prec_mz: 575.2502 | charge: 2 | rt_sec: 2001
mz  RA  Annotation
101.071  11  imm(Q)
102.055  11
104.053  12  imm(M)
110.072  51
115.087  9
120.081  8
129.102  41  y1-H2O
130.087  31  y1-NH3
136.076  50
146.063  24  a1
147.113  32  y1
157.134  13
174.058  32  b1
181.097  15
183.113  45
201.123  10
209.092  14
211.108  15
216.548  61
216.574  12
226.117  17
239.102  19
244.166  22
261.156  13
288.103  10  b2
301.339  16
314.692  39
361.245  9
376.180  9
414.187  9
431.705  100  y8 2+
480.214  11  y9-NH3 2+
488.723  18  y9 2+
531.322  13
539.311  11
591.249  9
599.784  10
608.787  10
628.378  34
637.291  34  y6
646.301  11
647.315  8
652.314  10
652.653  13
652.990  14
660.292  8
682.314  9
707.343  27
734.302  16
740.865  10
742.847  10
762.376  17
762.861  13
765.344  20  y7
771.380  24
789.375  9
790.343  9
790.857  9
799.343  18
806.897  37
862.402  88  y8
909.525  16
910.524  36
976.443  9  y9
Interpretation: [+42.0106]-MNPQCARCGK
Conf.: very strong
Mods: acetylation on the N-terminus; Molecular formula: C44H76N16O14S3; Mass error: -2.7 ppm; Cleavages seen: 5 of 9; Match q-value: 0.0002; Order not fixed by the main ion series: C5-G9

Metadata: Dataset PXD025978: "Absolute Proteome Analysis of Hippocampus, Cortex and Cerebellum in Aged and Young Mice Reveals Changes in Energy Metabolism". Organism of origin: Mus musculus. The sample: strain: C57BL/10J; extract: SDS lysate, MED FASP LysC and trypsin digest. The peptides come from proteins digested with trypsin. Instrument: Q Exactive HF; fragmentation: HCD.